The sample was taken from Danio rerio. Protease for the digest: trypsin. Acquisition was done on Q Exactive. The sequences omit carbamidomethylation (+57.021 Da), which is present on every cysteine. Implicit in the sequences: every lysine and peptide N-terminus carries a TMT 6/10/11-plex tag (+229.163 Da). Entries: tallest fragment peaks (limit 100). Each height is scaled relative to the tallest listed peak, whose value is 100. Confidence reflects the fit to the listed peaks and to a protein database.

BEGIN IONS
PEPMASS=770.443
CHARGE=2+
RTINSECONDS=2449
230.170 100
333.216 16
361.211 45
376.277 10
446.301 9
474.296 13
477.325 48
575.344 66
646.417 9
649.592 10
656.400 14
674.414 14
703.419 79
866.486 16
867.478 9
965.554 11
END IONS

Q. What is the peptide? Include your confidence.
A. MLTVYPQ(deam)TK, probability 0.98

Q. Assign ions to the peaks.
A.
* 376.277 = y1
* 477.325 = y2
* 703.419 = y4
* 866.486 = y5
* 965.554 = y6
* 361.211 = b1
* 474.296 = b2
* 575.344 = b3
* 674.414 = b4
* 656.400 = b4-H2O
* 333.216 = a1
* 446.301 = a2
* 646.417 = a4
* 230.170 = intact tag

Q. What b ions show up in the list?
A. b1, b2, b3 and b4.